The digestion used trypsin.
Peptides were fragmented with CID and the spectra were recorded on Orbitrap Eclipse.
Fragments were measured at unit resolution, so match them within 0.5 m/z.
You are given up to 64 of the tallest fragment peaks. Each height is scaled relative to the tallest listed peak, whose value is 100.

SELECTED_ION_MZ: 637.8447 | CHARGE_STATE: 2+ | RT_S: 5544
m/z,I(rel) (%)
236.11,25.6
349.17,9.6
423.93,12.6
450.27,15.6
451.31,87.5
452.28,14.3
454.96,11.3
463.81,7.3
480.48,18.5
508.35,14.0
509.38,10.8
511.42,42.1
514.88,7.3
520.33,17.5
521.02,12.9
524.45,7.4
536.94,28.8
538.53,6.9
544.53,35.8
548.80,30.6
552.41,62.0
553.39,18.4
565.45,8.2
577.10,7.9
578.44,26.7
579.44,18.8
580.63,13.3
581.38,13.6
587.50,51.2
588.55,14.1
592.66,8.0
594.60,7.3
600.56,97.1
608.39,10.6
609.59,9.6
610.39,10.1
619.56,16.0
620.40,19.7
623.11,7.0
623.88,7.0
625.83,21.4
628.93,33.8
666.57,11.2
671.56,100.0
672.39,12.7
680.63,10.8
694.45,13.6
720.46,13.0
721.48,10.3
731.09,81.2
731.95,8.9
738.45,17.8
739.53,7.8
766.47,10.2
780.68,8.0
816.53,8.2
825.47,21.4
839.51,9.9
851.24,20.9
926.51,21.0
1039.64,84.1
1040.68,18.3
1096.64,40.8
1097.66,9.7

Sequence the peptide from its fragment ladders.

The uncharged mass of the precursor at m/z 637.8447 (2+) is 1273.675 Da.

y fragments, read from the C-terminus, starting with one water and one proton (19.018):
y2 236.11: +217.09 = a gap that fits C(+57.02) + G (order open)
y3 349.17: +113.06 = L/I
y4 450.27: +101.10 = T
Step from the final y ion to the whole peptide (MH+): 824.41 = a gap, left open

b ions, from the N-terminus, starting at a proton (1.007):
b2 581.38: +580.37 = a gap that fits E + F, or E + M(+15.99), or L/I + Y, after taking off the terminal +304.21 (order open)
b3 694.45: +113.07 = L/I
b4 825.47: +131.02 = M
b5 926.51: +101.04 = T
b6 1039.64: +113.13 = L/I
b7 1096.64: +57.00 = G
From the final b ion to the whole peptide (MH+ minus water): 160.03 = C(+57.02)

Reading, N- to C-terminus: [580.37 Da]LMTLGC(+57.02) (unresolved stretches are given as masses). Any L could be I.

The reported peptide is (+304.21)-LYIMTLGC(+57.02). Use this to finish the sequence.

580.37 = (+304.21)-LY (calculated 580.355)
Whole peptide: calculated 1273.674 Da, measured 1273.675.

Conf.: confident
Interpreted peaks: 236.11 y2, 349.17 y3, 450.27 y4, 581.38 b2, 694.45 b3, 825.47 b4, 926.51 b5, 1039.64 b6, 1096.64 b7, 628.93 precursor-H2O^2, 1040.68 b6 M+1, 1097.66 b7 M+1